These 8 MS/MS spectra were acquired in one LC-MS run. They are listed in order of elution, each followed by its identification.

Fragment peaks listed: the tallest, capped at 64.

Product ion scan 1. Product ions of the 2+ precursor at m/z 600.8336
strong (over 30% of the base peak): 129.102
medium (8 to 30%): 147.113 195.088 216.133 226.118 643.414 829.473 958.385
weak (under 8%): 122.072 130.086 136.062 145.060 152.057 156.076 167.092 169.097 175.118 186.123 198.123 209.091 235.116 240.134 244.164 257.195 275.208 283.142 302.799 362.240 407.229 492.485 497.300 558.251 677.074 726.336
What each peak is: 147.11 y1 +K | 275.21 y2 +K | 362.24 y3 +S | 643.41 y6 +PAL | 829.47 y8 +GE | 558.25 b6 | 726.34 b8 +PA | 129.10 y1-H2O | 130.09 y1-NH3 | 257.20 y2-H2O
Assignment: GADKGEPALSKK, confident, 99%
Intensity explained: 55%
Precursor neutral mass: 1199.653 Da
Residues whose order the peaks leave open: G1-K4, G5-E6, P7-A8

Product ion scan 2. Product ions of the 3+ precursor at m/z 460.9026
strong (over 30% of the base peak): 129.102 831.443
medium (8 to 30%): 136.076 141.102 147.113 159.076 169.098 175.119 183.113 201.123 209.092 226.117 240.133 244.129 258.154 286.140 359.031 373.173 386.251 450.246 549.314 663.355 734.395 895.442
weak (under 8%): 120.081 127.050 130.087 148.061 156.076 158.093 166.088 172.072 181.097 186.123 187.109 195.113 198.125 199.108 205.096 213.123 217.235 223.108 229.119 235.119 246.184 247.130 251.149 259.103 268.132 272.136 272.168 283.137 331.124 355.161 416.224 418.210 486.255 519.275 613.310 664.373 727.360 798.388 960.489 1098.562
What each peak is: 175.12 y1 +R | 450.25 y3 +KM[Oxidation] | 613.31 y4 +Y | 727.36 y5 +N | 798.39 y6 +A | 895.44 y7 +P | 229.12 b2 +LD | 486.26 b4 +KE | 158.09 y1-NH3 | 258.15 y2-CH4SO | 386.25 y3-CH4SO | 549.31 y4-CH4SO | 663.36 y5-CH4SO | 734.40 y6-CH4SO | 831.44 y7-CH4SO | 960.49 y8-CH4SO | 235.12 b4-NH3²⁺ | 201.12 a2 | 136.08 immonium Y
Assignment: LDKEPANYKM[Oxidation]R, confident, 99%
Intensity explained: 37%
Precursor neutral mass: 1379.686 Da
Residues whose order the peaks leave open: L1-D2, K3-E4, K9-M10

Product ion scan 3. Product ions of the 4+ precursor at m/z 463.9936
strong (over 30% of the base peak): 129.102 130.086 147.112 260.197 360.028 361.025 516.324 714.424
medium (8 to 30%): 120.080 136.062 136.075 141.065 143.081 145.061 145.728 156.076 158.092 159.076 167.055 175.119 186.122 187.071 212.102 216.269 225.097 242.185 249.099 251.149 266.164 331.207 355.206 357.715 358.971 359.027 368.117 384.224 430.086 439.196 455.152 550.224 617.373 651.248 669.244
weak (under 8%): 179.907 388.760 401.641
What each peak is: 175.12 y1 +R | 331.21 y3 +VG | 516.32 y5 +GK | 617.37 y6 +T | 714.42 y7 +P | 357.72 y7²⁺ | 145.06 b2 +SG | 158.09 y1-NH3
Assignment: SGEELHKETQPTGKVGR, fairly confident, 90%
Intensity explained: 17%
Precursor neutral mass: 1851.945 Da
Residues whose order the peaks leave open: S1-G2, E3-Q10, G13-K14, V15-G16

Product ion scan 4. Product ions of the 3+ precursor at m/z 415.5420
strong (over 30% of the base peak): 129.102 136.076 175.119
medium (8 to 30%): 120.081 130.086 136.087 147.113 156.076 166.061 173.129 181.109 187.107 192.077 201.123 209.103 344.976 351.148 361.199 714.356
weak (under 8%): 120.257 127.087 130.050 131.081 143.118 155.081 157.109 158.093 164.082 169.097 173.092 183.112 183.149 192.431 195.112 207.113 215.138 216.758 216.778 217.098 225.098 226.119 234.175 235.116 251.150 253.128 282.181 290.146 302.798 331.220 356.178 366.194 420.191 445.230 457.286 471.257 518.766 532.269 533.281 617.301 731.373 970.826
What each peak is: 175.12 y1 +R | 331.22 y2 +R | 731.37 y6 | 366.19 y6²⁺ | 445.23 y8²⁺ +SA | 518.77 y9²⁺ +F | 209.10 b2 +AH | 356.18 b3 +F | 157.11 y1-H2O | 158.09 y1-NH3 | 617.30 y5-NH3 | 714.36 y6-NH3 | 181.11 a2 | 120.08 immonium F
Assignment: AHFSAPSSERR, confident, 98%
Intensity explained: 27%
Precursor neutral mass: 1243.604 Da
Residues whose order the peaks leave open: A1-H2, S4-A5, P6-E9

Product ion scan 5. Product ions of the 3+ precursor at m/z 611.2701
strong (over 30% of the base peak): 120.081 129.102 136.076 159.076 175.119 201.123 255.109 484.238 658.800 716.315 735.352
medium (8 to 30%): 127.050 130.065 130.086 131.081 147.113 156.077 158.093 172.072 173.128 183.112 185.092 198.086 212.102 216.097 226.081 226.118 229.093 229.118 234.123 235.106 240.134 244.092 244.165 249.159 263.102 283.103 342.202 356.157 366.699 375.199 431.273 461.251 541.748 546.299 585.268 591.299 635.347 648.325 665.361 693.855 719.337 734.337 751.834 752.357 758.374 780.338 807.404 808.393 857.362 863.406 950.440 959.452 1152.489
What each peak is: 175.12 y1 +R | 484.24 y9²⁺ | 541.75 y10²⁺ +D | 585.27 y11²⁺ +S | 658.80 y12²⁺ +F | 716.32 y13²⁺ +D | 751.83 y14²⁺ +A | 780.34 y15²⁺ +G | 159.08 b2 +TG | 158.09 y1-NH3 | 591.30 y5-NH3 | 648.33 y6-NH3 | 735.35 y7-NH3 | 863.41 y8-NH3 | 950.44 y9-NH3 | 857.36 y17-NH3²⁺ | 255.11 b3-H2O | 131.08 a2 | 172.07 internal-GN | 198.09 internal-SQ-H2O | 216.10 internal-SQ | 229.09 internal-GNG | 235.11 internal-FS | 244.09 internal-GAD | 263.10 internal-DF | 120.08 immonium F | 136.08 immonium Y
Assignment: TGNGADFSDSQSGGYGRR, confident, 99%
Intensity explained: 56%
Protein match: RNA-binding protein rnc1 (ALT_4574, A0AAN6BTI1)
Residues: 241-258
Precursor neutral mass: 1830.788 Da
Residues whose order the peaks leave open: T1-G2, S10-R17

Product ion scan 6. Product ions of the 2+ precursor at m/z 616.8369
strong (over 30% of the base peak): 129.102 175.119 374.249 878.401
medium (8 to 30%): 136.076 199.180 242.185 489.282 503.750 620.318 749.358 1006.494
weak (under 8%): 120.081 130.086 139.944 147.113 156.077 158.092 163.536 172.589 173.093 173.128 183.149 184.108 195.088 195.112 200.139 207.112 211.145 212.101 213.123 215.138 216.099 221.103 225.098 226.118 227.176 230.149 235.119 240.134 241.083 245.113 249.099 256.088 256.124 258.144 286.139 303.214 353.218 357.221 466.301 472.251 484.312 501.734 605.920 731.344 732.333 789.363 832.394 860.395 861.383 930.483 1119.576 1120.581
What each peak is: 175.12 y1 +R | 303.21 y2 +K | 374.25 y3 +A | 489.28 y4 +D | 620.32 y5 +M | 749.36 y6 +E | 878.40 y7 +E | 1006.49 y8 +K | 503.75 y8²⁺ | 1119.58 y9 +L | 227.18 b2 +LL | 484.31 b4 +KE | 158.09 y1-NH3 | 357.22 y3-NH3 | 472.25 y4-NH3 | 731.34 y6-H2O | 732.33 y6-NH3 | 860.40 y7-H2O | 861.38 y7-NH3 | 466.30 b4-H2O | 199.18 a2 | 200.14 internal-AK | 230.15 internal-KE-CO | 240.13 internal-KE-H2O | 242.19 internal-LK | 258.14 internal-KE | 1120.58 y9 13C
Assignment: LLKEEMDAKR, confident, 99%
Intensity explained: 61%
Precursor neutral mass: 1231.659 Da
Residues whose order the peaks leave open: none

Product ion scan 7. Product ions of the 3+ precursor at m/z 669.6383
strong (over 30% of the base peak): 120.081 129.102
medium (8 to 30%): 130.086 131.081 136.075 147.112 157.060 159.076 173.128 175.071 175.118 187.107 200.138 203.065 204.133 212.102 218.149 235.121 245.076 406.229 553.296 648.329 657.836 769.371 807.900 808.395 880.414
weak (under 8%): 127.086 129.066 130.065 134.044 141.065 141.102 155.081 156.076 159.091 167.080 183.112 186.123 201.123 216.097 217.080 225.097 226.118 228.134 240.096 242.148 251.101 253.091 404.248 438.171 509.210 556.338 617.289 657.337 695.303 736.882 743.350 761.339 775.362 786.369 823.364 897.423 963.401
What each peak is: 147.11 y1 +K | 218.15 y2 +A | 406.23 y4 +ST | 553.30 y5 +F | 769.37 y7 +SE | 897.42 y8 +Q | 203.07 b2 +SD | 761.34 b8 | 963.40 b10 +SD | 129.10 y1-H2O | 130.09 y1-NH3 | 200.14 y2-H2O | 201.12 y2-NH3 | 786.37 y14-H2O²⁺ | 175.07 a2 | 216.10 internal-GSA | 120.08 immonium F
Assignment: SDGSAKSQSDFQSEFSTAK, confident, 99%
Intensity explained: 47%
Precursor neutral mass: 2005.893 Da
Residues whose order the peaks leave open: S1-D2, G3-Q8, S9-D10, S13-E14, S16-T17

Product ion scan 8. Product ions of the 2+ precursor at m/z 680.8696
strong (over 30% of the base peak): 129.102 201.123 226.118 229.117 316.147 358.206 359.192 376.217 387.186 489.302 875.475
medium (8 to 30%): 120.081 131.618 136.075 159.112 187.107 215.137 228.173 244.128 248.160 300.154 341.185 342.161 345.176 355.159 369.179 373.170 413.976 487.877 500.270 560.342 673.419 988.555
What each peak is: 248.16 y2 +TK | 376.22 y3 +Q | 489.30 y4 +I | 560.34 y5 +A | 673.42 y6 +L | 875.48 y8 +SD | 988.56 y9 +I | 244.13 b3 +GSV | 373.17 b4 +E | 129.10 y1-H2O | 358.21 y3-H2O | 359.19 y3-NH3 | 226.12 b3-H2O | 355.16 b4-H2O | 345.18 a4 | 159.11 internal-SV-CO | 187.11 internal-SV | 201.12 internal-IS | 229.12 internal-VE | 300.15 internal-DLA | 316.15 internal-SVE | 387.19 internal-SDLA
Assignment: GSVEISDLAIQTK, confident, 99%
Intensity explained: 82%
Precursor neutral mass: 1359.725 Da
Residues whose order the peaks leave open: G1-V3, S6-D7, T12-K13

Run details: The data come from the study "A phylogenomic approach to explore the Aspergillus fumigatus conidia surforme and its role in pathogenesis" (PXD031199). Recorded for this sample: material: conidial surface peptides (trypsin shaving); medium: potato dextrose agar. Digestion of the proteins employed trypsin. The spectra were recorded on Q Exactive HF.